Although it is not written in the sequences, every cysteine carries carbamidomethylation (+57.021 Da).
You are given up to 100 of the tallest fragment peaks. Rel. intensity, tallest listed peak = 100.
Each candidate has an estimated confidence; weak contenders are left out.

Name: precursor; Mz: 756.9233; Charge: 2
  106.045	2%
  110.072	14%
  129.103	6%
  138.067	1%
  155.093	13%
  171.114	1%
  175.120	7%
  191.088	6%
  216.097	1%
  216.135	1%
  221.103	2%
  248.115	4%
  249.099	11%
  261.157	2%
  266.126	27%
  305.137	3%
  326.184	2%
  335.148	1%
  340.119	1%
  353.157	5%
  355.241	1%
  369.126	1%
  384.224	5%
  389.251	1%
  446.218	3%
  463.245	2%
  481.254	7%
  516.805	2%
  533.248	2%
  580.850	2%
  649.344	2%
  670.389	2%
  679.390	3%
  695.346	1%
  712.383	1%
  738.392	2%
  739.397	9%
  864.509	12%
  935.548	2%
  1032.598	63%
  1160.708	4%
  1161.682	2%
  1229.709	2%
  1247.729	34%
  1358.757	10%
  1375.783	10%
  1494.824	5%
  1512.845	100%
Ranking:
* HQSKPAPHGLALTR (very strong)
PTMs: none; Molecular formula: C66H109N23O18; Calculated mass: 1511.8321 Da; Precursor mass error: -0.0 ppm; Intensity explained: 83%; Protein's organism: Streptomyces rimosus; Order taken from the database: P7-A11, L12-T13
Fragment matches:
110.07 immonium H
171.11 internal GL
175.12 y1
216.10 internal QS
216.14 internal SK
248.12 b2-H2O
249.10 b2-NH3
266.13 b2
335.15 b3-H2O
353.16 b3
384.22 internal SKPA
389.25 y3
463.25 b4-H2O
481.25 b4
516.81 y10(2+)
580.85 y11(2+)
649.34 b6
679.39 y13-H2O(2+)
864.51 y8
935.55 y9
1032.60 y10
1160.71 y11
1229.71 y12-H2O
1247.73 y12
1358.76 y13-NH3
1375.78 y13
1512.85 parent

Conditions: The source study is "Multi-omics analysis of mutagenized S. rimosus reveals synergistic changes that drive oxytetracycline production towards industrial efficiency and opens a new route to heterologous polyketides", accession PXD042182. The material is from Streptomyces rimosus subsp. rimosus. Experimental condition: material: cells. Digestion enzyme: trypsin. The spectra were recorded on Q Exactive HF. Note that fragments of known charge are reported as if singly charged.